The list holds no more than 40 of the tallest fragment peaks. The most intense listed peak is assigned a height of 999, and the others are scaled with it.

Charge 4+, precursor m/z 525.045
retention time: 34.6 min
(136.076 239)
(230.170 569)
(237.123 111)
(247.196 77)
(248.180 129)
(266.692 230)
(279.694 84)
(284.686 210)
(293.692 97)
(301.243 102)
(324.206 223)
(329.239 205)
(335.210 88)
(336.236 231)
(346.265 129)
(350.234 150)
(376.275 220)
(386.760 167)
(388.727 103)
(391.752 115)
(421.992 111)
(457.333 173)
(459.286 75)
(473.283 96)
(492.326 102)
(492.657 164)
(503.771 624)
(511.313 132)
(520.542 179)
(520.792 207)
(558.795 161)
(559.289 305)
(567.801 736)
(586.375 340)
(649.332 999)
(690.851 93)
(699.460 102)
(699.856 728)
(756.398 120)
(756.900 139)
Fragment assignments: 136.076 -> Y immonium | 230.170 -> cleaved tag | 266.692 -> y2^2 | 284.686 -> b3-H2O^2 | 293.692 -> b3^2 | 324.206 -> y3^2 | 350.234 -> b4^2 | 376.275 -> y1 | 388.727 -> y4^2 | 391.752 -> b5-H2O^2 | 457.333 -> b2 | 473.283 -> b6-H2O^2 | 503.771 -> y6^2 | 520.542 -> precursor-H2O^4 | 520.792 -> precursor-NH3^4 | 558.795 -> y7-H2O^2 | 559.289 -> y7-NH3^2 | 567.801 -> y7^2 | 586.375 -> b3 | 649.332 -> y8^2 | 690.851 -> y9-H2O^2 | 699.460 -> b4 | 699.856 -> y9^2 | 756.398 -> y10^2 | 756.900 -> y10^2 M+1
Likeliest peptide: VK[+229.1629]ELTYQTEEDRK[+229.1629] (confident, 99%)
Mods: a TMT 6/10/11-plex tag on K2 and a TMT 6/10/11-plex tag on K13; Elemental formula: C86[13C]8H155N21[15N]2O30; Monoisotopic mass: 2096.1519 Da; Share of listed intensity explained: 79%; Bond coverage: 10 of 12; Precursor neutral mass: 2096.151 Da; Residues whose order the peaks leave open: V1-K2, T8-E9

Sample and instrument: The analysed material came from Mus musculus. The sample: strain: C57BL/6J; material: quadriceps muscle; extract: TiO2 phosphopeptide enrichment (acetyl-lysine flow-through); sex: female; mixed groups: young, aged, aged + Corylin, pooled reference. The enzyme used for digestion was trypsin. Instrument of acquisition: Orbitrap Fusion Lumos.